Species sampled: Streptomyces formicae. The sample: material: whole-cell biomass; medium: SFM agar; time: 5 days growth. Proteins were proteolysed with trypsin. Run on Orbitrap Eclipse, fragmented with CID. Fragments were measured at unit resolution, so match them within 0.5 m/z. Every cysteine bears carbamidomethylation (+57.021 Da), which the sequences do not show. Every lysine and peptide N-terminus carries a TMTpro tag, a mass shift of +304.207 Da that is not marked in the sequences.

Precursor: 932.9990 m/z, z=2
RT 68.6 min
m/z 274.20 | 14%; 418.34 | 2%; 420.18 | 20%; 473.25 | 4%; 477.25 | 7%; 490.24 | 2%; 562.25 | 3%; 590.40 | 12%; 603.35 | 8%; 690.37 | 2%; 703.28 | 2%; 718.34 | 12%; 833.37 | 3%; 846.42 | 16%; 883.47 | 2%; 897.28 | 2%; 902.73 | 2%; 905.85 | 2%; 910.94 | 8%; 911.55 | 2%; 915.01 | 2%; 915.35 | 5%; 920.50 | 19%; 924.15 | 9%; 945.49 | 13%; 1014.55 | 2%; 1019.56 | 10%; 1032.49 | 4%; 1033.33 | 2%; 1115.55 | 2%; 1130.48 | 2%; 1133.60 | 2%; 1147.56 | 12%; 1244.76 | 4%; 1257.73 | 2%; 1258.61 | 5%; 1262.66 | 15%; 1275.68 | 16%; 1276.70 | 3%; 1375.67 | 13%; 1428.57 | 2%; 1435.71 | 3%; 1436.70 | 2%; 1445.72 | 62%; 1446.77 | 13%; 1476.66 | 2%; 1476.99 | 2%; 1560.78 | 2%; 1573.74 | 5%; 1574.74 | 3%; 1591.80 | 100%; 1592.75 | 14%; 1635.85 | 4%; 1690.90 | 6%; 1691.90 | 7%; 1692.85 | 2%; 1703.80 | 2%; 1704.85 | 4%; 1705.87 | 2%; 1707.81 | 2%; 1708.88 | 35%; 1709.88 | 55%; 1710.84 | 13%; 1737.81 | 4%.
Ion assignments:
- b(12), 1591.80
- y(13), 1445.72
- b(1), 420.18
- y(8), 920.50
- y(11), 1275.68
- b(5), 846.42
- b(9), 1262.66
- y(2), 274.20
- b(12) iso1, 1592.75
- b(10), 1375.67
- b(6), 945.49
- y(13) iso1, 1446.77
- b(3), 590.40
- b(4), 718.34
- y(10), 1147.56
- y(9), 1019.56
- parent-18^2+, 924.15
- y(5), 603.35
- b(13) iso1, 1691.90
- b(2), 477.25
- b(13), 1690.90
- b(12)-18, 1573.74
- y(11)-17, 1258.61
- b(7), 1032.49
- y(4)-17, 473.25
- b(9)-18, 1244.76
- a(3), 562.25
- y(11) iso1, 1276.70
- y(7), 833.37
- b(8)-18, 1115.55
- b(11), 1476.66
- y(11)-18, 1257.73
- b(7) iso1, 1033.33
- b(7)-18, 1014.55
- b(8), 1133.60
- a(4), 690.37
- y(4), 490.24
Possible identities:
#1 DGIQQVSTEITDVR (almost certain)
Precursor mass error: -1.5 ppm | Bonds covered: 13 of 13 | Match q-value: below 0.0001 | Protein's organism: Streptomyces formicae | Residues whose order the peaks leave open: none